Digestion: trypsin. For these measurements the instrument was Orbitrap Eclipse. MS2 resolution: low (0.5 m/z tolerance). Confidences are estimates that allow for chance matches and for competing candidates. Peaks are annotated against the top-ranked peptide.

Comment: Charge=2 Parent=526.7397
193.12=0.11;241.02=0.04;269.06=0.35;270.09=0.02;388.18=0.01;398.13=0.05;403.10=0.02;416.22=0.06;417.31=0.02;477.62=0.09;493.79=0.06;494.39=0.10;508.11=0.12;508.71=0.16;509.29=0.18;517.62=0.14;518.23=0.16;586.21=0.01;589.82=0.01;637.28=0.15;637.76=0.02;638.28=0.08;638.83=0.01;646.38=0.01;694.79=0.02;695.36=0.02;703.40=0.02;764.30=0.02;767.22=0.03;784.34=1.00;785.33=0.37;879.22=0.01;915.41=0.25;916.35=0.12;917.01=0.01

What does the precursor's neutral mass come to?
Using (m/z − 1.00728) × 2, the mass is 1051.465 Da.

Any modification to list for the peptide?
The answer is no.

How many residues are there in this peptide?
Peptide length = 8 residues.

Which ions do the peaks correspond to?
637.28: y5; 784.34: y6; 915.41: y7; 269.06: b2; 416.22: b3; 764.30: b6; 767.22: y6-NH3; 398.13: b3-H2O; 241.02: a2; 388.18: a3; 517.62: p-H2O^2; 417.31: b3 M+1; 785.33: y6 M+1; 916.35: y7 M+1

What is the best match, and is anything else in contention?
HMFSFNNR
Confidence in the match: very high, 99%

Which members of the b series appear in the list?
b2, b3 and b6.

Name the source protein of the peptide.
General transcription and DNA repair factor IIH subunit TFB1 (TFB1, P32776), residues 87 to 94.